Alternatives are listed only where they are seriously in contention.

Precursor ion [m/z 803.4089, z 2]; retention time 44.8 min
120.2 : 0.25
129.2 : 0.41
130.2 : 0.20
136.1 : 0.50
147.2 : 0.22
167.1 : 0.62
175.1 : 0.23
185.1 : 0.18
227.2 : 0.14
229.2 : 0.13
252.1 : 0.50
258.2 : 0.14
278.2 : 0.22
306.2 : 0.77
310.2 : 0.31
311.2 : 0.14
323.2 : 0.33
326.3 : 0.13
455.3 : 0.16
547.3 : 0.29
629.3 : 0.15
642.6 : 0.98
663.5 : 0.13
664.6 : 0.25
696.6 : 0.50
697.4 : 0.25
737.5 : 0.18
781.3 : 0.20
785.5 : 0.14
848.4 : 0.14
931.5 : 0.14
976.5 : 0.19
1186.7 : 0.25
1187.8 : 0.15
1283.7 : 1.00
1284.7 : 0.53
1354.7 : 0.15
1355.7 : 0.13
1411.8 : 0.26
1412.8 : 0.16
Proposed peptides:
1. (+57.02)-HGAPPLQWDSTLAR	moderate, 65%
2. H(+57.02)GAPPLQWDSTLAR	very weak, 25%
The fragments leave the site open.
Protein: SCP domain-containing protein (A0A913Z044)
Residues: 37-50
Protein's organism: Exaiptasia diaphana
Identified fragments (best match): y1 at 175.1 | y5 at 547.3 | y7 at 848.4 | y8 at 976.5 | y10 at 1186.7 | y11 at 1283.7 | y11^2 at 642.6 | y12 at 1354.7 | y13 at 1411.8 | b2 at 252.1 | b3 at 323.2 | y2-NH3 at 229.2 | a1 at 167.1 | y10 iso1 at 1187.8 | y11 iso1 at 1284.7 | y12 iso1 at 1355.7 | y13 iso1 at 1412.8

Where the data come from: Sample species: Exaiptasia diaphana. Sample details: material: host tissue fraction (symbionts removed). Proteins were subjected to digestion with trypsin. Fragmentation: HCD; instrument: Orbitrap Fusion Lumos. Fragment masses are of low resolution, good to about 0.5 m/z.